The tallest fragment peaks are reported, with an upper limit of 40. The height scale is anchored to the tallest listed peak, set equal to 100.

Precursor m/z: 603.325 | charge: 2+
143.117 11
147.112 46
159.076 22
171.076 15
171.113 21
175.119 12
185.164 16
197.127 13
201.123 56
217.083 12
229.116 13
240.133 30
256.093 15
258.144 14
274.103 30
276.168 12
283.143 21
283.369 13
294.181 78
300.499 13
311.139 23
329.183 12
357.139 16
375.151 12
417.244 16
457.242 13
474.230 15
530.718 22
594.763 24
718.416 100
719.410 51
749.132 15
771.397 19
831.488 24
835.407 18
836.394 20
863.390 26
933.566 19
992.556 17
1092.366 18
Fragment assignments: y1+ 147.112, b3+ 274.103, y8+ 831.488, b2+ 159.076, b4-H2O+ 357.139, y4+ 417.244, b3-H2O+ 256.093, b4+ 375.151
What it could be:
1. TGDTITSINGVK (0.99)
Modified residues: none
Elemental formula: C50H88N14O20
Matched intensity: 19%
Precursor neutral mass: 1204.635 Da
Order taken from the database: T1-G2, I5-I8, N9-V11

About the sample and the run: Recorded for this sample: organism: Bdellovibrio bacteriovorus; material: cells; extract: whole cell extract; method: Q Exactive, HCD, 120 min gradient. Peptides were produced with trypsin as the protease. The experiment used HCD for fragmentation.